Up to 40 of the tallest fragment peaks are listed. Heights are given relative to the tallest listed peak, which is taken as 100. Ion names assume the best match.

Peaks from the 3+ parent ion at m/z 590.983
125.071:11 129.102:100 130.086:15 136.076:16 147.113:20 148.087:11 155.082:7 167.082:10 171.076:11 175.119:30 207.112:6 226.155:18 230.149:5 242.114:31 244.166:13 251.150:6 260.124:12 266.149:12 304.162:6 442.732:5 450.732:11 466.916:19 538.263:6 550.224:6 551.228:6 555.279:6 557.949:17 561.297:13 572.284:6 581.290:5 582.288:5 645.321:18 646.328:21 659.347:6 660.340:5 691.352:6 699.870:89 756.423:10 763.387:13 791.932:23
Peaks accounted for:
b2-H2O	171.076
y1	175.119
b3-H2O	242.114
b3	260.124
b6-H2O	581.290
y6-NH3	645.321
y12-NH3²⁺	691.352
y12²⁺	699.870
y14²⁺	791.932
Candidates, best first:
1. STALPEEKRPETAVSR (highly likely, 90%)
Mods: none

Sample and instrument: Species listed for the study: Homo sapiens and Mus musculus. Experimental condition: strain: hiPSC-derived induced neurons; material: induced neurons; time: 3 weeks; extract: postsynaptic density fraction. Protein digestion was performed with trypsin. The mass spectrometer used was Q Exactive, with HCD as the fragmentation method.